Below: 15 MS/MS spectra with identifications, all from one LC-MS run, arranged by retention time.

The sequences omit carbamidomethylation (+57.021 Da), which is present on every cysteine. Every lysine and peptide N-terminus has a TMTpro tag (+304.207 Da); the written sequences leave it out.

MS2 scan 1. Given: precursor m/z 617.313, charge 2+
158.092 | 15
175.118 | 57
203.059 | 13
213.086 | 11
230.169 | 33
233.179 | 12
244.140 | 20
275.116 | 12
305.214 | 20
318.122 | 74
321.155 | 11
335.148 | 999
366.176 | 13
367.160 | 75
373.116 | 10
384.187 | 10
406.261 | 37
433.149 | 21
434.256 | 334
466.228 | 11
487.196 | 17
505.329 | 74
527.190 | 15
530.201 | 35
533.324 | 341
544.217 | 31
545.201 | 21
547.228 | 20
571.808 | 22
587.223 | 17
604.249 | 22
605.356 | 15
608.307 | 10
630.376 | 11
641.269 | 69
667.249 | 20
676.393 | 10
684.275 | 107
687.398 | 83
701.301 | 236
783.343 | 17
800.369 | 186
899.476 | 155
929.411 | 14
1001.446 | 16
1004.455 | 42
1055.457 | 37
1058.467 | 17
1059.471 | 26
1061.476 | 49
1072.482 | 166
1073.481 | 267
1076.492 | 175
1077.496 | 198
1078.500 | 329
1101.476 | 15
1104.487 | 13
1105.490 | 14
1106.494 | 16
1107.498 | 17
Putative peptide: EVPGPDCR - 0.99
Molecular formula: C45[13C]7H85N13[15N]2O17S
Backbone bonds with an ion: 6 of 7
Species: Homo sapiens
Precursor neutral mass: 1232.611 Da
Peaks accounted for: 335.148 = y2+, 533.324 = b2+, 434.256 = b1+, 701.301 = y6+, 800.369 = y7+, 899.476 = b6+, 684.275 = y6-NH3+, 687.398 = b4+, 367.160 = internal-PGPD, 505.329 = a2+, 318.122 = y2-NH3+, 175.118 = y1+, 406.261 = a1+, 530.201 = y4-NH3+, 604.249 = y5+, 433.149 = y3-NH3+, 305.214 = tag ion, 547.228 = y4+, 587.223 = y5-NH3+, 783.343 = y7-NH3+, 527.190 = internal-PGPDC, 158.092 = y1-NH3+, 213.086 = internal-PD, 630.376 = b3+, 608.307 = precursor-H2O++, 373.116 = internal-PDC

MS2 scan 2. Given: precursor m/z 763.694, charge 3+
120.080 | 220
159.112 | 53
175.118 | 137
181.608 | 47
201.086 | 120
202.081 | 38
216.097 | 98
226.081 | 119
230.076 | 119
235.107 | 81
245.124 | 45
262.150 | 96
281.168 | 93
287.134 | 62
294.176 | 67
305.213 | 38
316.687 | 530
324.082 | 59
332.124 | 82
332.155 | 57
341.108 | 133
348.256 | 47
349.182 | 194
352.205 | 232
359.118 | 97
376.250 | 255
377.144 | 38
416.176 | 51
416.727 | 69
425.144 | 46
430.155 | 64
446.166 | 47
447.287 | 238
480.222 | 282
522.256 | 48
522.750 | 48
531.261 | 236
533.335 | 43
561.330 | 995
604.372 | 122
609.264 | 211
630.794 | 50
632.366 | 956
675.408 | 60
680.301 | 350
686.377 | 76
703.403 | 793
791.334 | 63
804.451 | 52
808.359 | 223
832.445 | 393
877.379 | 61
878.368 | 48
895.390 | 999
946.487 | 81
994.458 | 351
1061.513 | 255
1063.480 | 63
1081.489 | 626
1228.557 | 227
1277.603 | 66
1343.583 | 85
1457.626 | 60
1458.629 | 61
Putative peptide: AANAAENDFSVSQAEMSSR - 0.99
Molecular formula: C87[13C]7H150N26[15N]2O36S
Backbone bonds with an ion: 18 of 18
Species: Homo sapiens
Precursor neutral mass: 2288.060 Da
Peaks accounted for: 895.390 = y8+, 561.330 = b3+, 632.366 = b4+, 703.403 = b5+, 1081.489 = y10+, 832.445 = b6+, 994.458 = y9+, 680.301 = y6+, 480.222 = y4+, 1061.513 = b8+, 376.250 = b1+, 447.287 = b2+, 1228.557 = y11+, 808.359 = y7+, 120.080 = imm. F, 609.264 = y5+, 349.182 = y3+, 175.118 = y1+, 341.108 = internal-END-H2O, 604.372 = a4+, 201.086 = internal-AE, 230.076 = internal-ND, 216.097 = internal-SQ, 359.118 = internal-END, 262.150 = y2+, 1343.583 = y12+, 332.124 = internal-AEM, 235.107 = internal-FS, 946.487 = b7+, 686.377 = b5-NH3+, 1277.603 = b10-H2O+, 430.155 = internal-AEND, 791.334 = y7-NH3+, 1063.480 = y10-H2O+, 287.134 = internal-SQA, 877.379 = y8-H2O+, 1458.629 = y13+ isotope, 675.408 = a5+, 1457.626 = y13+, 332.155 = y3-NH3+, 804.451 = a6+, 416.176 = internal-SQAE, 878.368 = y8-NH3+, 348.256 = a1+, 245.124 = y2-NH3+, 533.335 = a3+, 377.144 = internal-NDF, 305.213 = tag ion, 202.081 = internal-ND-CO

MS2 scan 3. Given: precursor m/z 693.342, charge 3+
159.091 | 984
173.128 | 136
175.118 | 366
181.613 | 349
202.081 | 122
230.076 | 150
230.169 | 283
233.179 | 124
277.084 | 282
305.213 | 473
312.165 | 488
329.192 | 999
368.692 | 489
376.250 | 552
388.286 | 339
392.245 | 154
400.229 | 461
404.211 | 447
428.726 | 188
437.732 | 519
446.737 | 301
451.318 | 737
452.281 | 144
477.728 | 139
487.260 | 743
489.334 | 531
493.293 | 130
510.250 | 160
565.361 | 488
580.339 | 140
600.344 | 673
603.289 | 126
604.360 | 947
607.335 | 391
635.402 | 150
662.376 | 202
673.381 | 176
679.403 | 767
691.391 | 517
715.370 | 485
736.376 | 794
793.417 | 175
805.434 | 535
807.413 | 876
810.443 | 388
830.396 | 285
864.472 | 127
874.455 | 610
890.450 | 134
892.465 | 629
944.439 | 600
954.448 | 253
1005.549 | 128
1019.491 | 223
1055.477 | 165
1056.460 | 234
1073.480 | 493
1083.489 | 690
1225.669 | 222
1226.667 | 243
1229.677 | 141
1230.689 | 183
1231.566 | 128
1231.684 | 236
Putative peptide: ALDSNSLENDDLSAPGR - 0.90
Molecular formula: C79[13C]7H141N23[15N]2O34
Backbone bonds with an ion: 15 of 16
Species: Homo sapiens
Precursor neutral mass: 2077.004 Da
Peaks accounted for: 329.192 = y3+, 604.360 = b3+, 487.260 = y5+, 600.344 = y6+, 892.465 = b6+, 874.455 = b6-H2O+, 944.439 = y9+, 376.250 = b1+, 805.434 = b5+, 489.334 = b2+, 691.391 = b4+, 1073.480 = y10+, 312.165 = y3-NH3+, 715.370 = y7+, 305.213 = tag ion, 400.229 = y4+, 175.118 = y1+, 830.396 = y8+, 1056.460 = y10-NH3+, 673.381 = b4-H2O+, 1055.477 = y10-H2O+, 230.076 = internal-ND, 1005.549 = b7+, 864.472 = a6+, 202.081 = internal-SN

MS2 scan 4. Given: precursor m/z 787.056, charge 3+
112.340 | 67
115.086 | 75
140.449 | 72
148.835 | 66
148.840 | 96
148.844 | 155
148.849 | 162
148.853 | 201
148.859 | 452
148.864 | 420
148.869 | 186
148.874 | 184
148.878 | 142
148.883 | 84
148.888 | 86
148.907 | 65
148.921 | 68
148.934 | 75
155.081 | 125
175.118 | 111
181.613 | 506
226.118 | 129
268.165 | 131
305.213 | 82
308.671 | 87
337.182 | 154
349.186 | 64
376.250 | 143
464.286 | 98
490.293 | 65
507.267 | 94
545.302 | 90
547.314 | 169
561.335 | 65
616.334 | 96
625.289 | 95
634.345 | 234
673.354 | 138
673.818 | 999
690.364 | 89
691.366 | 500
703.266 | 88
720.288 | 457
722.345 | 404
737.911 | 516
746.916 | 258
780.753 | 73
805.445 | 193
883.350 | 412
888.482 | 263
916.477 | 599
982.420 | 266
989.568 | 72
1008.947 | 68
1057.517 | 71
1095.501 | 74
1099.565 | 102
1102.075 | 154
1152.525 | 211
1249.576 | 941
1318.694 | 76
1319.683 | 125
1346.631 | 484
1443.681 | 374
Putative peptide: AGGGSGPQPPPGLVYPCGACR - 0.99
Molecular formula: C95[13C]7H160N28[15N]2O30S2
Backbone bonds with an ion: 14 of 20
Species: Homo sapiens
Precursor neutral mass: 2358.146 Da
Peaks accounted for: 673.818 = y12++, 1249.576 = y11+, 916.477 = b8+, 691.366 = b6+, 1346.631 = y12+, 720.288 = y6+, 883.350 = y7+, 722.345 = y13++, 1443.681 = y13+, 982.420 = y8+, 888.482 = a8+, 634.345 = b5+, 1152.525 = y10+, 547.314 = b4+, 376.250 = b1+, 673.354 = b6-H2O+, 268.165 = internal-PGL, 226.118 = internal-PQ, 155.081 = internal-GP, 175.118 = y1+, 464.286 = internal-PPGLV, 616.334 = b5-H2O+, 625.289 = y11++, 703.266 = y6-NH3+, 305.213 = tag ion, 1095.501 = y9+, 490.293 = b3+, 561.335 = internal-PPPGLV, 349.186 = internal-PPPG

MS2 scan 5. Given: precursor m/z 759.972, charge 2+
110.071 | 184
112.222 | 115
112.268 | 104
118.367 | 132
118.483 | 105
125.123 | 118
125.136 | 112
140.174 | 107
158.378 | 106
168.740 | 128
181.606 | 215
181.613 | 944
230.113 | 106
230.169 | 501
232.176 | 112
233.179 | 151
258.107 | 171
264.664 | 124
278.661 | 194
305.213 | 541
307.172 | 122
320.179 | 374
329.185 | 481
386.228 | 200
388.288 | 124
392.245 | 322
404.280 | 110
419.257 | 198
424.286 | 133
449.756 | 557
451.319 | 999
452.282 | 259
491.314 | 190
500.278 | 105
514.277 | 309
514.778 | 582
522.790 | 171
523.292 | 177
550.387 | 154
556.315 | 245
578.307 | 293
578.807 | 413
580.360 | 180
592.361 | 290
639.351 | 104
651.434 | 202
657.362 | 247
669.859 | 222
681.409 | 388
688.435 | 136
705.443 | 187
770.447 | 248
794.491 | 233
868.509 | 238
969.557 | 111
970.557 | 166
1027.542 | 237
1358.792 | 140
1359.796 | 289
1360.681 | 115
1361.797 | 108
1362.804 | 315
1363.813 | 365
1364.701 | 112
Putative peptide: SVTLYTVK - 0.99
Molecular formula: C58[13C]14H121N11[15N]4O19
Backbone bonds with an ion: 7 of 7
Species: Homo sapiens
Precursor neutral mass: 1517.929 Da
Peaks accounted for: 451.319 = y1+, 305.213 = tag ion, 392.245 = b1+, 592.361 = b3+, 868.509 = b5+, 651.434 = y3+, 491.314 = b2+, 705.443 = b4+, 550.387 = y2+, 969.557 = b6+

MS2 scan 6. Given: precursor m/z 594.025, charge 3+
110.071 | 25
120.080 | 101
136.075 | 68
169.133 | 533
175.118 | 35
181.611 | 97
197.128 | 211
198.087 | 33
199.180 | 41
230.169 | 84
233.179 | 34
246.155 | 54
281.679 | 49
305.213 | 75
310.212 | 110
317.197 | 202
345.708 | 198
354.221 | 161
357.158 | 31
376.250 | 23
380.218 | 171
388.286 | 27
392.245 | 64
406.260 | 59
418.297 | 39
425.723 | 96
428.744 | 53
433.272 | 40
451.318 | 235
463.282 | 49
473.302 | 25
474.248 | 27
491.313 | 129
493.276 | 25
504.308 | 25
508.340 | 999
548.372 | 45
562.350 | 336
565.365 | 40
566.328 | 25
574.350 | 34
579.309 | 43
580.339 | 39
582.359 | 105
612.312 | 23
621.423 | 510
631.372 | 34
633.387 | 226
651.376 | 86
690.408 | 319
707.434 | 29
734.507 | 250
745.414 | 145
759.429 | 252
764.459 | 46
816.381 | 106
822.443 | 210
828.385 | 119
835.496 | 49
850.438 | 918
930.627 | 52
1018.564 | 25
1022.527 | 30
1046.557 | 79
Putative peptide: SVAAGCPVLLGK - 0.99
Molecular formula: C67[13C]14H140N16[15N]4O21S
Backbone bonds with an ion: 10 of 11
Species: Homo sapiens
Precursor neutral mass: 1779.053 Da
Peaks accounted for: 508.340 = y2+, 850.438 = b6+, 169.133 = internal-PV-CO, 621.423 = y3+, 562.350 = b3+, 690.408 = b5+, 734.507 = y4+, 451.318 = y1+, 633.387 = b4+, 197.128 = internal-PV, 822.443 = a6+, 491.313 = b2+, 310.212 = internal-PVL, 1046.557 = b8+, 305.213 = tag ion, 392.245 = b1+, 930.627 = y6+, 357.158 = internal-CPV, 473.302 = b2-H2O+, 1018.564 = a8+

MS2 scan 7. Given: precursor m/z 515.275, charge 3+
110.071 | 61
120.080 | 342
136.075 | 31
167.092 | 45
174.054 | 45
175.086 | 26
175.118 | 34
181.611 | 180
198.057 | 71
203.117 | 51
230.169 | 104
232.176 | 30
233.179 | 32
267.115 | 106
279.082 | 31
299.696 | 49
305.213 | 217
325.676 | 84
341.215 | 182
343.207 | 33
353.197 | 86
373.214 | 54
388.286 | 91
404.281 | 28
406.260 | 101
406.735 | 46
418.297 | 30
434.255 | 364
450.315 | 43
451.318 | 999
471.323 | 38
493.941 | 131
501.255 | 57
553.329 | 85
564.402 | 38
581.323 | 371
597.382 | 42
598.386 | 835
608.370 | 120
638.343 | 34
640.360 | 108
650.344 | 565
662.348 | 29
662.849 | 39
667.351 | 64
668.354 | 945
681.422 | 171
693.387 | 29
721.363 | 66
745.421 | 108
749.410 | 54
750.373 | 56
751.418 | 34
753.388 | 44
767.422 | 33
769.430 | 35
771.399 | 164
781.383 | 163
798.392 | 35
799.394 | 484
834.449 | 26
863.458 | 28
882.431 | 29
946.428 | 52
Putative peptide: EFSMM(+15.99)FK - 0.99
Molecular formula: C58[13C]14H112N10[15N]4O18S2
Backbone bonds with an ion: 6 of 6
Species: Homo sapiens
Precursor neutral mass: 1542.803 Da
Peaks accounted for: 451.318 = y1+, 668.354 = b3+, 598.386 = y2+, 650.344 = b3-H2O+, 799.394 = b4+, 581.323 = b2+, 434.255 = b1+, 120.080 = imm. F, 305.213 = tag ion, 341.215 = y3-CH4SO++, 681.422 = y3-CH4SO+, 771.399 = a4+, 781.383 = b4-H2O+, 493.941 = precursor-CH4SO+++, 640.360 = a3+, 745.421 = y3+, 406.260 = a1+, 553.329 = a2+, 373.214 = y3++, 946.428 = b5+, 299.696 = y2++, 279.082 = internal-MM(+15.99), 882.431 = b5-CH4SO+

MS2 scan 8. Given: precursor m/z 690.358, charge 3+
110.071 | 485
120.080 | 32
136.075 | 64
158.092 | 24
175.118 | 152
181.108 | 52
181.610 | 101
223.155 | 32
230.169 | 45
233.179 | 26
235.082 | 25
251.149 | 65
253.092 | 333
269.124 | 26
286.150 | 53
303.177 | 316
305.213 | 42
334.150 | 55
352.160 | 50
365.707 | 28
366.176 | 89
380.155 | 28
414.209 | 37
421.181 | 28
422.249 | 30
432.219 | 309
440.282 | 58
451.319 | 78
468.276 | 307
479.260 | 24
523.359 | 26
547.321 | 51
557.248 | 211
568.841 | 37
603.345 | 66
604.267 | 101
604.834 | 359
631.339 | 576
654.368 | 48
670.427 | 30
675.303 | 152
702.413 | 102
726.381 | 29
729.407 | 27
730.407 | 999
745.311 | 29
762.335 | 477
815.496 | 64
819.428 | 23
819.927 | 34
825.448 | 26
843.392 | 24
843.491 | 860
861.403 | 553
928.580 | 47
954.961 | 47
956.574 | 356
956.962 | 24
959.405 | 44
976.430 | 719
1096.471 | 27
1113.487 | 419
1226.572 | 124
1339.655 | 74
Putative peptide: YYVLLHDVSAGDEQR - 0.99
Molecular formula: C86[13C]7H142N22[15N]2O29
Backbone bonds with an ion: 13 of 14
Species: Homo sapiens
Precursor neutral mass: 2068.052 Da
Peaks accounted for: 730.407 = b3+, 843.491 = b4+, 976.430 = y9+, 631.339 = b2+, 861.403 = y8+, 110.071 = imm. H, 762.335 = y7+, 1113.487 = y10+, 604.834 = b7++, 956.574 = b5+, 253.092 = internal-HD, 303.177 = y2+, 432.219 = y3+, 468.276 = b1+, 557.248 = y10++, 175.118 = y1+, 675.303 = y6+, 1226.572 = y11+, 702.413 = a3+, 604.267 = y5+, 366.176 = internal-LHD, 1339.655 = y12+, 603.345 = a2+, 251.149 = internal-LH, 815.496 = a4+, 136.075 = imm. Y, 440.282 = a1+, 286.150 = y2-NH3+, 547.321 = b6++, 352.160 = internal-HDV, 654.368 = b8++, 928.580 = a5+, 959.405 = y9-NH3+, 305.213 = tag ion, 414.209 = y3-H2O+, 819.927 = b12++ isotope, 223.155 = internal-LH-CO, 745.311 = y7-NH3+, 1096.471 = y10-NH3+, 479.260 = internal-LLHD, 158.092 = y1-NH3+, 843.392 = y8-H2O+, 819.428 = b12++

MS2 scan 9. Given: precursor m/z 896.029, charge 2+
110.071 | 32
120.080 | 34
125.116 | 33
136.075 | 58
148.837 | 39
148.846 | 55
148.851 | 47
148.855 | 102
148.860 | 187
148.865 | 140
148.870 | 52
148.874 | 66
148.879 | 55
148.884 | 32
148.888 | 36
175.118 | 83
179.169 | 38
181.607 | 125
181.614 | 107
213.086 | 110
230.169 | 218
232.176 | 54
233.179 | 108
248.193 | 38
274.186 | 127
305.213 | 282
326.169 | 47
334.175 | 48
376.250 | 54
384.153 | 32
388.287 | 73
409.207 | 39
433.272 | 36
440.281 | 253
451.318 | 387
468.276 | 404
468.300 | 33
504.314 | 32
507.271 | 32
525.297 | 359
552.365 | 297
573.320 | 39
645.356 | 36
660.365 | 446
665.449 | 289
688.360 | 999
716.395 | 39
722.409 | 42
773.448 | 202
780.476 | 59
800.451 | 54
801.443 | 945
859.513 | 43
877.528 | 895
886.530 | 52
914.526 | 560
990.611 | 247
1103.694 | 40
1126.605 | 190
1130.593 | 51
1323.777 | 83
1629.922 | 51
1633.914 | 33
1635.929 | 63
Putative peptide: YGYILPDITK - 0.99
Molecular formula: C73[13C]14H137N13[15N]4O22
Backbone bonds with an ion: 9 of 9
Species: Homo sapiens
Precursor neutral mass: 1790.043 Da
Peaks accounted for: 688.360 = b3+, 801.443 = b4+, 877.528 = y5+, 914.526 = b5+, 660.365 = a3+, 468.276 = b1+, 451.318 = y1+, 525.297 = b2+, 552.365 = y2+, 665.449 = y3+, 305.213 = tag ion, 440.281 = a1+, 990.611 = y6+, 773.448 = a4+, 1126.605 = b7+, 213.086 = internal-PD, 1323.777 = y9+, 780.476 = y4+, 136.075 = imm. Y, 886.530 = a5+, 334.175 = internal-GYI, 326.169 = internal-LPD, 859.513 = y5-H2O+, 1103.694 = y7+

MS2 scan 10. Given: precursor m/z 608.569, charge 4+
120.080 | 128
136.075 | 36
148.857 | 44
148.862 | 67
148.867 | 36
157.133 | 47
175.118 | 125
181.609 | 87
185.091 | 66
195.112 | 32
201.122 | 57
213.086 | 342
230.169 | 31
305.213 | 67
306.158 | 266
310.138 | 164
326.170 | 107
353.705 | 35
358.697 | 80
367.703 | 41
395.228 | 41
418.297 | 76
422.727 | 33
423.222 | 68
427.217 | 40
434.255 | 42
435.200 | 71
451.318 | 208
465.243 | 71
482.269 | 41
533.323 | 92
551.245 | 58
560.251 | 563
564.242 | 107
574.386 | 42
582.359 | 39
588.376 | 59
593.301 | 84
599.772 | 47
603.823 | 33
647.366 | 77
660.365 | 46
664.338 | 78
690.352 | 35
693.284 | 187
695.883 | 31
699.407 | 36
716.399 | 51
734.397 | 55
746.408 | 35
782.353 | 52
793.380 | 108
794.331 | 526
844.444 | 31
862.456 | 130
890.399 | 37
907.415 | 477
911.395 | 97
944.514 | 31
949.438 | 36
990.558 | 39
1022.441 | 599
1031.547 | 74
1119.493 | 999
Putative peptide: CQAEFTALEDFVQHK - 0.90
Molecular formula: C96[13C]14H169N23[15N]4O32S
Backbone bonds with an ion: 10 of 14
Species: Homo sapiens
Precursor neutral mass: 2430.247 Da
Peaks accounted for: 451.318 = y1+, 120.080 = imm. F, 793.380 = b4+, 593.301 = b2+, 664.338 = b3+, 465.243 = b1+, 305.213 = tag ion, 588.376 = y2+, 660.365 = y8++, 699.407 = y3-NH3+, 746.408 = y10++, 603.823 = y7++, 695.883 = y9++

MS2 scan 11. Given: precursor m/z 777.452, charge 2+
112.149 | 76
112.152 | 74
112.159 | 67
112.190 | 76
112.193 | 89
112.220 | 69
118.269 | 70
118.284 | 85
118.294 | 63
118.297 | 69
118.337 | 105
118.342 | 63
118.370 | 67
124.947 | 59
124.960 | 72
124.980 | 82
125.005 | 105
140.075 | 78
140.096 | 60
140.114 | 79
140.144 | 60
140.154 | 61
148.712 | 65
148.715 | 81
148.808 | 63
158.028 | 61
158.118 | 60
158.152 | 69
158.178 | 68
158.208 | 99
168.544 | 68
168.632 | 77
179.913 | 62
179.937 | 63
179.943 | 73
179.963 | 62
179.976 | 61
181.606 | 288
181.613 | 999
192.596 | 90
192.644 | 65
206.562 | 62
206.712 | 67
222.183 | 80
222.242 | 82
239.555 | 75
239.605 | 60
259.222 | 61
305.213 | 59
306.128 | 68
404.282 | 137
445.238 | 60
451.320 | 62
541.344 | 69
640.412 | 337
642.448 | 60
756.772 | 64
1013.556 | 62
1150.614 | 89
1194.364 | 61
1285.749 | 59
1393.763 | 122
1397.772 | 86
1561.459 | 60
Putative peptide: VFFTDVPVIGR - 0.90
Molecular formula: C68[13C]7H117N15[15N]2O18
Backbone bonds with an ion: 3 of 10
Species: Homo sapiens
Precursor neutral mass: 1552.889 Da
Peaks accounted for: 640.412 = y6+, 404.282 = b1+, 1150.614 = y10+, 541.344 = y5+, 1013.556 = b6+, 305.213 = tag ion

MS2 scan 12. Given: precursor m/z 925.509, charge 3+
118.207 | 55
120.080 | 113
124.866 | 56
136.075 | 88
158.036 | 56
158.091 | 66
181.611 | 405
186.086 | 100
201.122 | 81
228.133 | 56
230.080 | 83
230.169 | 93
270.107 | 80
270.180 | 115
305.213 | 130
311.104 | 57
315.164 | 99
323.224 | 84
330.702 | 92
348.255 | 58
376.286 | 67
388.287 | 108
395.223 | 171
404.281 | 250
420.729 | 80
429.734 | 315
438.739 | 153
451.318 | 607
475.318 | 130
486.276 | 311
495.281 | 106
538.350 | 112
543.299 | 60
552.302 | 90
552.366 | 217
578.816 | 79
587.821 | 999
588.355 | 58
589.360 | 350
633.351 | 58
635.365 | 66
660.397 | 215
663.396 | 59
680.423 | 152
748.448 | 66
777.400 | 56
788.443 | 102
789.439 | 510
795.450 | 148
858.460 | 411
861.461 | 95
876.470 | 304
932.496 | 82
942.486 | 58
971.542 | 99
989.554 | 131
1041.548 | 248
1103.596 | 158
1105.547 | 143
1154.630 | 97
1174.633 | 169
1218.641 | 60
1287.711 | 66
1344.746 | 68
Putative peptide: VANAESLNAIGVLIYM(+15.99)DQTK - 0.99
Molecular formula: C110[13C]14H206N26[15N]4O38S
Backbone bonds with an ion: 18 of 19
Species: Homo sapiens
Precursor neutral mass: 2773.505 Da
Peaks accounted for: 451.318 = y1+, 789.439 = b5+, 858.460 = b6-H2O+, 589.360 = b3+, 876.470 = b6+, 404.281 = b1+, 1041.548 = y6-CH4SO+, 552.366 = y2+, 660.397 = b4+, 1174.633 = b9+, 1103.596 = b8+, 680.423 = y3+, 795.450 = y4+, 1105.547 = y6+, 989.554 = b7+, 305.213 = tag ion, 475.318 = b2+, 270.180 = internal-IGV, 186.086 = internal-AN, 971.542 = b7-H2O+, 315.164 = internal-SLN, 1154.630 = y7-CH4SO+, 136.075 = imm. Y, 201.122 = internal-SL, 1344.746 = b11+, 376.286 = a1+, 158.091 = internal-AN-CO, 1287.711 = b10+, 1218.641 = y7+, 663.396 = y3-NH3+, 942.486 = y5+, 311.104 = internal-YM(+15.99), 228.133 = internal-LN

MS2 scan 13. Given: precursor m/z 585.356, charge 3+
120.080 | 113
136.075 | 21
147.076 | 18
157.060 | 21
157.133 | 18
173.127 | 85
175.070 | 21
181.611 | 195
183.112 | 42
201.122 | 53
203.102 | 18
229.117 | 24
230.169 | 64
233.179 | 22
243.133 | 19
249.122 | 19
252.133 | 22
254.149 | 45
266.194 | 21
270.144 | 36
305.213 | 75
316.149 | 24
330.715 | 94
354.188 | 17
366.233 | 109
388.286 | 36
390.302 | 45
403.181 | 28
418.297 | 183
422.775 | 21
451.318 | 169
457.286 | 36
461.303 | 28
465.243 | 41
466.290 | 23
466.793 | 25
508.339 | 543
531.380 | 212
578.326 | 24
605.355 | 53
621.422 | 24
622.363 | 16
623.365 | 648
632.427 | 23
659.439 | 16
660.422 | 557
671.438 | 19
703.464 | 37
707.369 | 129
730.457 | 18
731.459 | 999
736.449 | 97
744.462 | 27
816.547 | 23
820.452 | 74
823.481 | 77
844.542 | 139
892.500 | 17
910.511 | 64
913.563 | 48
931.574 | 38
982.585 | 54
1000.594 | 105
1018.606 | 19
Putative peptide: LLEAISSLDGK - 0.99
Molecular formula: C66[13C]14H138N14[15N]4O24
Backbone bonds with an ion: 10 of 10
Species: Homo sapiens
Precursor neutral mass: 1753.046 Da
Peaks accounted for: 731.459 = b4+, 623.365 = y3+, 660.422 = b3+, 508.339 = y2+, 531.380 = b2+, 418.297 = b1+, 451.318 = y1+, 844.542 = b5+, 1000.594 = b7-H2O+, 736.449 = y4+, 173.127 = internal-IS-CO, 823.481 = y5+, 305.213 = tag ion, 910.511 = y6+, 201.122 = internal-IS, 605.355 = y3-H2O+, 913.563 = b6-H2O+, 390.302 = a1+, 183.112 = internal-IS-H2O, 931.574 = b6+, 703.464 = a4+, 403.181 = internal-SSLD, 229.117 = internal-LD, 316.149 = internal-SLD, 816.547 = a5+, 632.427 = a3+, 175.070 = internal-SS, 157.060 = internal-SS-H2O, 243.133 = internal-LE, 1018.606 = b7+, 147.076 = internal-SS-CO, 892.500 = y6-H2O+

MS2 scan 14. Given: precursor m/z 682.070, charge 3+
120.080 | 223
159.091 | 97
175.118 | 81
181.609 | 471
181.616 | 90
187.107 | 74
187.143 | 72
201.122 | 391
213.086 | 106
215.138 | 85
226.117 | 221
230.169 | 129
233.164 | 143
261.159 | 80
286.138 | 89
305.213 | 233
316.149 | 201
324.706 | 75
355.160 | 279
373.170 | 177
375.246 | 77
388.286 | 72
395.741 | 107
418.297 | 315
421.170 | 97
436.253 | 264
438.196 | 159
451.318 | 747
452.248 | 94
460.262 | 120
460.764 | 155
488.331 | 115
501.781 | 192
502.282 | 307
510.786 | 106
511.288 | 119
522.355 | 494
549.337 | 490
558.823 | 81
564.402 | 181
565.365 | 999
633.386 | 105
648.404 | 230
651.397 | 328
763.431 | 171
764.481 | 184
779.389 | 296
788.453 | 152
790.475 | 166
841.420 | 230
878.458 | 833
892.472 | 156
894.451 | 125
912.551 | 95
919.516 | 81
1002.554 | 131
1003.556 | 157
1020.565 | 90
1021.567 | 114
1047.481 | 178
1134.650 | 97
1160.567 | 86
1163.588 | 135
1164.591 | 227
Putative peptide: LFPQETLFLEAK - 0.99
Molecular formula: C85[13C]14H156N16[15N]4O25
Backbone bonds with an ion: 9 of 11
Species: Homo sapiens
Precursor neutral mass: 2043.188 Da
Peaks accounted for: 565.365 = b2+, 451.318 = y1+, 522.355 = y2+, 651.397 = y3+, 418.297 = b1+, 355.160 = internal-PQE, 305.213 = tag ion, 120.080 = imm. F, 764.481 = y4+, 790.475 = b4+, 1003.556 = b6-H2O+ isotope, 1002.554 = b6-H2O+, 1021.567 = b6+ isotope, 633.386 = y3-H2O+, 1020.565 = b6+, 919.516 = b5+

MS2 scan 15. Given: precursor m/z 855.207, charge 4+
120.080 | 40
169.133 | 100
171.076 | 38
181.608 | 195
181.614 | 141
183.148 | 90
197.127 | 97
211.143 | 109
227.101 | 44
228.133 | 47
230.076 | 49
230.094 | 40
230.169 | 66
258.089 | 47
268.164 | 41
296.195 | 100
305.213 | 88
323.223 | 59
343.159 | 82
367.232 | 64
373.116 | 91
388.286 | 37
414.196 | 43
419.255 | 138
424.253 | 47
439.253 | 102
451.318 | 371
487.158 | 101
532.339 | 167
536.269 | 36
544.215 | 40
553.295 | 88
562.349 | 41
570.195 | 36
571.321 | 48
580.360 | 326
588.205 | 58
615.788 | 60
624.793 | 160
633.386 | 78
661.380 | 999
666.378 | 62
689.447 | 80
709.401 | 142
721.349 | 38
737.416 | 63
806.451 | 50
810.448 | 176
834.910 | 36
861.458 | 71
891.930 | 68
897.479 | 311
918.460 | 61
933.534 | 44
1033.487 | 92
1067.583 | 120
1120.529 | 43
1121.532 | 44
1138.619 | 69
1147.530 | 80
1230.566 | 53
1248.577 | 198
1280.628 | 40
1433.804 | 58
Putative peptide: NLEPCDNTPIIDNIAPVVAGISTEEK - 0.99
Molecular formula: C136[13C]14H247N33[15N]4O50S
Backbone bonds with an ion: 15 of 25
Species: Homo sapiens
Precursor neutral mass: 3416.799 Da
Peaks accounted for: 661.380 = b3+, 451.318 = y1+, 580.360 = y2+, 897.479 = y5+, 1248.577 = b8+, 810.448 = y4+, 532.339 = b2+, 709.401 = y3+, 419.255 = b1+, 1067.583 = y7+, 211.143 = internal-PI, 439.253 = internal-PIID, 487.158 = internal-PCDN, 169.133 = internal-PV-CO, 296.195 = internal-PVV, 197.127 = internal-PV, 1033.487 = b6+, 373.116 = internal-PCD, 183.148 = internal-PI-CO, 305.213 = tag ion, 553.295 = internal-PIIDN, 343.159 = internal-IDN, 1147.530 = b7+, 633.386 = a3+, 1138.619 = y8+, 367.232 = internal-APVV, 666.378 = internal-PIIDNI, 918.460 = b5+, 588.205 = internal-PCDNT, 1433.804 = y11+, 1230.566 = b8-H2O+, 230.076 = internal-DN, 228.133 = internal-NI, 424.253 = internal-PVVAG, 258.089 = internal-PC, 227.101 = internal-EP, 414.196 = internal-DNIA, 562.349 = y2-H2O+, 268.164 = internal-APV, 230.094 = internal-PC-CO

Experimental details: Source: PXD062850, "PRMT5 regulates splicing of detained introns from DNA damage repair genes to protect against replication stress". Taxon: Homo sapiens. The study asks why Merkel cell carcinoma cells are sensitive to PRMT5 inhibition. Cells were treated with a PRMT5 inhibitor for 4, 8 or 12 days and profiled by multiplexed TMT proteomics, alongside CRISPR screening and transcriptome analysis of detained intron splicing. Digested with trypsin. The measurements used Orbitrap Eclipse as the mass spectrometer and HCD for fragmentation.